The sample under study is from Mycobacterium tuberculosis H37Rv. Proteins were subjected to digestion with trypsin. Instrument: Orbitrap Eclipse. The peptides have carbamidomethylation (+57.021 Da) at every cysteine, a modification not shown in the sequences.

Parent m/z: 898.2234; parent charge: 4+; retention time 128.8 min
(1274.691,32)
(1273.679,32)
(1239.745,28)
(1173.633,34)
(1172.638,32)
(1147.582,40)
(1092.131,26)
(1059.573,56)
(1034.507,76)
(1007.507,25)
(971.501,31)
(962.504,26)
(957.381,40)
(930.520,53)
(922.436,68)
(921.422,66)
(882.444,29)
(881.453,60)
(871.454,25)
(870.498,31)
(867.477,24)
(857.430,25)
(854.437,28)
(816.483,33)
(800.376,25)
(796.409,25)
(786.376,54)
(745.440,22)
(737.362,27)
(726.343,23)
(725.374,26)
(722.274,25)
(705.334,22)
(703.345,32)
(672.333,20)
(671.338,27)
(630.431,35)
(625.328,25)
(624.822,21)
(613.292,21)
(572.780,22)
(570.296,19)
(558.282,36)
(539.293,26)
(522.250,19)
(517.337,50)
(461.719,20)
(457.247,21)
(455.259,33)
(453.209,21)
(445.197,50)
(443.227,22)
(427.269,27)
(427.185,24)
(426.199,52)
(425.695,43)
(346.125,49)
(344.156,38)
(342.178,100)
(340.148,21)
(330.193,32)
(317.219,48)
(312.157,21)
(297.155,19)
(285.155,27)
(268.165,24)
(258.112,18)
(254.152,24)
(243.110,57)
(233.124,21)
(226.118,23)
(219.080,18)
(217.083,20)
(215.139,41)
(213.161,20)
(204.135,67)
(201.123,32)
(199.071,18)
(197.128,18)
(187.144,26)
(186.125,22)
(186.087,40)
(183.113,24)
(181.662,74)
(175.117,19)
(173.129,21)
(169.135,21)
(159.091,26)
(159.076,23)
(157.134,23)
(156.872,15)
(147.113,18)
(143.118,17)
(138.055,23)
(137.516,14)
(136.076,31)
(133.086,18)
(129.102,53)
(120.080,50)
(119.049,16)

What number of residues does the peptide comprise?
Its length is 34 residues.

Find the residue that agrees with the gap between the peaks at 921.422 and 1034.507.
Delta = 113.085; match: leucine or isoleucine (L/I) (residue mass 113.084).

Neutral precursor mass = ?
The m/z less the proton mass (1.00728), all multiplied by 4, is 3588.864 Da.

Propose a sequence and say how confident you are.
1) KAM[Oxidation]LQDM[Oxidation]AILTGGQVISEEVGLTLENADLSLLGK: very high

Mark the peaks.
mz,ion
129.102,y1-H2O
147.113,y1
183.113,b2-NH3
186.125,y2-H2O
204.135,y2
243.110,int. GGQ
285.155,int. GQV
317.219,y3
342.178,int. GGQV
344.156,int. TGGQ
346.125,int. SEE
425.695,b7^2+
443.227,b4-NH3
445.197,int. SEEV
457.247,y9-NH3^2+
517.337,y5
624.822,b11^2+
625.328,b11^2+ M+1
703.345,b6
737.362,b14-NH3^2+
745.440,y7
816.483,y8
921.422,b8
930.520,y9
1034.507,b9
1059.573,y10
1147.582,b10
1172.638,y11
1173.633,y11 M+1

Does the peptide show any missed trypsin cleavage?
Missed cleavage count: 1; located after K1.

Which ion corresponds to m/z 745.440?
The signal at m/z 745.440 corresponds to y7, namely the last 7 residues (DLSLLGK), charge 1+.

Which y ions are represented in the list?
y1, y2, y3, y5, y7, y8, y9, y10 and y11.

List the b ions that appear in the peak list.
b6, b7, b8, b9, b10 and b11.